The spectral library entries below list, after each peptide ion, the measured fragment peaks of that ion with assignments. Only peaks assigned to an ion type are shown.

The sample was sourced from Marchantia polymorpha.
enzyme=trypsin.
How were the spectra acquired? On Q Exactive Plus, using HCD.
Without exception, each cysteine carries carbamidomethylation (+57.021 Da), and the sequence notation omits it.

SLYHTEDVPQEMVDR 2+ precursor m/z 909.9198
- 874.405 | 100 y7
- 1318.592 | 82 y11
- 728.328 | 78 y12(2+)
- 900.913 | 75 precursor-H2O(2+)
- 110.071 | 48 imm. H
- 1217.541 | 43 y10
- 973.477 | 40 y8
- 719.323 | 38 y12-H2O(2+)
- 501.242 | 34 b4
- 175.118 | 33 y1
- 1088.504 | 30 y9
- 846.360 | 28 b7
- 945.429 | 28 b8
- 809.856 | 25 y13(2+)
- 136.075 | 24 imm. Y
- 602.291 | 21 b5
- 800.853 | 21 y13-H2O(2+)
- 301.130 | 18 int YH
- 473.247 | 18 a4
- 1455.659 | 14 y12
- 239.112 | 14 int HT
- 731.335 | 13 b6
- 927.417 | 9 b8-H2O
- 201.124 | 8 b2
- 520.254 | 8 y4
- 1300.583 | 7 y11-H2O
- 584.282 | 7 b5-H2O
- 290.146 | 6 y2
- 1644.709 | 6 b14
- 1199.532 | 6 y10-H2O
- 173.128 | 6 a2
- 857.382 | 5 y7-NH3
- 828.344 | 5 b7-H2O
- 713.326 | 5 b6-H2O
- 402.175 | 5 int YHT
- 389.214 | 5 y3
- 649.298 | 4 y5
Confidence: confident